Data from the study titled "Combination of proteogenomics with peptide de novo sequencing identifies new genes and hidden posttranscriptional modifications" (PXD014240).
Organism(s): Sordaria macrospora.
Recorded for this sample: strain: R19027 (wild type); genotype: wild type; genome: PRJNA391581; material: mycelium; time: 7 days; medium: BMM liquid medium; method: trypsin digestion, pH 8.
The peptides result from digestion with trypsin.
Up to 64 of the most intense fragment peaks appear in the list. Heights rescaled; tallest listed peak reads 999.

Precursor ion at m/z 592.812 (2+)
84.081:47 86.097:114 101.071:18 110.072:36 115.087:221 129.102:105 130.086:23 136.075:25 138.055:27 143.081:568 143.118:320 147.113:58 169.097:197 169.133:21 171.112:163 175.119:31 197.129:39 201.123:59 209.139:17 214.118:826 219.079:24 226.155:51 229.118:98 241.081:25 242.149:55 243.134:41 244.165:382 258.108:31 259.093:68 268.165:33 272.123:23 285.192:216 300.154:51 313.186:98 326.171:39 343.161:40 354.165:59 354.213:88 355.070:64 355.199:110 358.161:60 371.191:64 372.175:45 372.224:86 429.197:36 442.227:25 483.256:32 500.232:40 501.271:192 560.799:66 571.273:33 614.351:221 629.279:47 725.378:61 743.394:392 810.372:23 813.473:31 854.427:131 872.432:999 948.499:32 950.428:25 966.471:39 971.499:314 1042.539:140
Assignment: AAAVEEIEQPK (confidence 99%)
Chemical formula: C51H85N13O19 | Backbone bonds with an ion: 9 of 10 | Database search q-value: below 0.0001 | Organism: Sordaria macrospora
Identified fragments: 872.432 y7, 214.118 b3, 143.081 b2, 743.394 y6, 244.165 y2, 143.118 internal-AV-CO, 971.499 y8, 115.087 a2, 614.351 y5, 285.192 a4, 501.271 y4, 171.112 internal-AV, 1042.539 y9, 854.427 y7-H2O, 86.097 imm L/I, 355.199 y3-NH3, 129.102 y1-H2O, 229.118 internal-VE, 313.186 b4, 354.213 y3-H2O, 372.224 y3, 259.093 internal-EE, 371.191 internal-IEQ, 725.378 y6-H2O, 358.161 internal-VEE, 201.123 internal-VE-CO, 354.165 internal-EEI-H2O, 147.113 y1, 242.149 internal-AAV, 300.154 internal-AVE, 226.155 y2-H2O, 84.081 imm K-NH3, 372.175 internal-EEI, 243.134 internal-EI, 500.232 internal-EIEQ, 429.197 internal-AVEE, 571.273 b6, 483.256 y4-H2O, 258.108 internal-EQ, 442.227 b5, 241.081 internal-EE-H2O, 130.086 y1-NH3, 101.071 imm Q